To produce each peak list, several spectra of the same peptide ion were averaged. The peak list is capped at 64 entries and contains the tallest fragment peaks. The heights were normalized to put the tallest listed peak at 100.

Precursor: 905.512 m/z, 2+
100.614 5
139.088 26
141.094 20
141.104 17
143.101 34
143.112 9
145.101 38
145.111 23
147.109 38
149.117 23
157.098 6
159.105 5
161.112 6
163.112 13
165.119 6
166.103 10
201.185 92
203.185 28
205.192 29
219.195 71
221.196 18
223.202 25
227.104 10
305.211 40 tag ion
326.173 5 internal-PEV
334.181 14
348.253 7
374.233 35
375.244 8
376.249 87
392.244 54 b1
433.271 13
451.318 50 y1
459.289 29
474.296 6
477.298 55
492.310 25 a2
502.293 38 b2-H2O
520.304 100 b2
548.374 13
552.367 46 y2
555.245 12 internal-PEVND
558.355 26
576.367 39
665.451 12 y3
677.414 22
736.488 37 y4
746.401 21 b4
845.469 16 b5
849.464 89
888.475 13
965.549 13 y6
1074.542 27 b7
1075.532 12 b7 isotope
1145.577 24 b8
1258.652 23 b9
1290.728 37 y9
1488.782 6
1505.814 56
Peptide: [iTRAQ8plex]-SQPEVNDAITK[iTRAQ8plex] [99%]
Modified residues: an iTRAQ 8-plex tag on the N-terminus and an iTRAQ 8-plex tag on K11
Elemental formula: C64[13C]14H132N20[15N]2O26
Theoretical neutral mass: 1809.0094 Da
Bonds covered: 8 of 10
Protein: Protein YdgH (ydgH, P76177)

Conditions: Source species: Escherichia coli. Precursor fragmentation: HCD.